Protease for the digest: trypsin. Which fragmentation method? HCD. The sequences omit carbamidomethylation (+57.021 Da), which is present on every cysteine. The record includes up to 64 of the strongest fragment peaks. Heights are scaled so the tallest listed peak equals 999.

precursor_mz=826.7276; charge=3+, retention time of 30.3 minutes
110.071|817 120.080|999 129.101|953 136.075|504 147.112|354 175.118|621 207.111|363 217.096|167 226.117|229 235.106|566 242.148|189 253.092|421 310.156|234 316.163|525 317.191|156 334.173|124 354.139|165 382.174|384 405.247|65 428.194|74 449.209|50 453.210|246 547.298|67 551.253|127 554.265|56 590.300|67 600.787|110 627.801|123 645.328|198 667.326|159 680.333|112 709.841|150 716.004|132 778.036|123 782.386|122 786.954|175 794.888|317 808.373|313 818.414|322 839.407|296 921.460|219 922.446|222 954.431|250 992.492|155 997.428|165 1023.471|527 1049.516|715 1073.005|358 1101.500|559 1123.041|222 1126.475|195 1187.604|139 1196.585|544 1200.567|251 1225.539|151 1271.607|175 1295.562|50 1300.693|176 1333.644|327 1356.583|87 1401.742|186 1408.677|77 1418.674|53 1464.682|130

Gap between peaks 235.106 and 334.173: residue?
The spacing comes out at 99.067. That corresponds to valine (V), residue mass 99.068.

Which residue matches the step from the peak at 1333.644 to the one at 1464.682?
Difference 131.038, in line with methionine (M) (residue mass 131.040).

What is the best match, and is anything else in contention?
FSVVSDKNHMHFGAITCAMGIR, 0.99

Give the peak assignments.
175.118 y1; 547.298 y5; 808.373 y7; 921.460 y8; 992.492 y9; 1049.516 y10; 1196.585 y11; 1333.644 y12; 667.326 y12(2+); 1464.682 y13; 922.446 y16(2+); 1023.471 y18(2+); 1073.005 y19(2+); 235.106 b2; 334.173 b3; 217.096 b2-H2O; 316.163 b3-H2O; 207.111 a2; 242.148 internal GAI; 110.071 immonium H; 120.080 immonium F